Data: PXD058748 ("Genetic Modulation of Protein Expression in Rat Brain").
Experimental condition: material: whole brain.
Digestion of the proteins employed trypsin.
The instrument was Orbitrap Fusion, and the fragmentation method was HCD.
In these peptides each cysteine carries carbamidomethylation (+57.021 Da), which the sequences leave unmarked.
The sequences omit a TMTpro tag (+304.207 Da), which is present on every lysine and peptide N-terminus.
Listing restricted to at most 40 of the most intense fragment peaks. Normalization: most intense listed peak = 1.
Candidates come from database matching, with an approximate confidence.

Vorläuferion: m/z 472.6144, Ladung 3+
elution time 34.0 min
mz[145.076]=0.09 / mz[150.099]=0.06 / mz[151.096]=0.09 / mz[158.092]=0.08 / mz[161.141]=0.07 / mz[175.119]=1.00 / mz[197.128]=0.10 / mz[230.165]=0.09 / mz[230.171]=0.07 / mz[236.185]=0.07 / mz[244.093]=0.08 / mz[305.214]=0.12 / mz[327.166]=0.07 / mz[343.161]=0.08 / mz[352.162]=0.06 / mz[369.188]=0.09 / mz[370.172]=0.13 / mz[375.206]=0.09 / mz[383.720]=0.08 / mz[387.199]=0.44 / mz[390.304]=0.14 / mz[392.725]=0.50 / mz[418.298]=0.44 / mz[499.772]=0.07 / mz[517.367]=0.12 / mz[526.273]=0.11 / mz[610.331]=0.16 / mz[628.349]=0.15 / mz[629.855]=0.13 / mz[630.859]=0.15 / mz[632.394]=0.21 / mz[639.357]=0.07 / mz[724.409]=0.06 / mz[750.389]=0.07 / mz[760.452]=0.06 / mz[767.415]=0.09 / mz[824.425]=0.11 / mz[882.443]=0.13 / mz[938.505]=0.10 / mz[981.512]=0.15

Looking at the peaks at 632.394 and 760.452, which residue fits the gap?
The gap equals 128.058 and corresponds to glutamine (Q), which has a residue mass of 128.059.

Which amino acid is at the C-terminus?
Arginine (R)

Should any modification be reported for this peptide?
No, none to report.

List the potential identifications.
IVDQIRPDR
Confidence: secure, 99%

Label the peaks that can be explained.
mz,ion
158.09,y(1)-NH3+
175.12,y(1)+
244.09,DQ internal
305.21,cleaved tag
343.16,VDQ internal
369.19,y(3)-H2O+
370.17,y(3)-NH3+
383.72,y(6)-H2O++
387.20,y(3)+
390.30,a(1)+
392.73,y(6)++
418.30,b(1)+
499.77,y(8)++
517.37,b(2)+
526.27,y(4)-NH3+
632.39,b(3)+
639.36,y(5)-NH3+
760.45,b(4)+
767.42,y(6)-NH3+
882.44,y(7)-NH3+
981.51,y(8)-NH3+

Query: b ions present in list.
b1, b2, b3 and b4.

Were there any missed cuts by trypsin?
None present.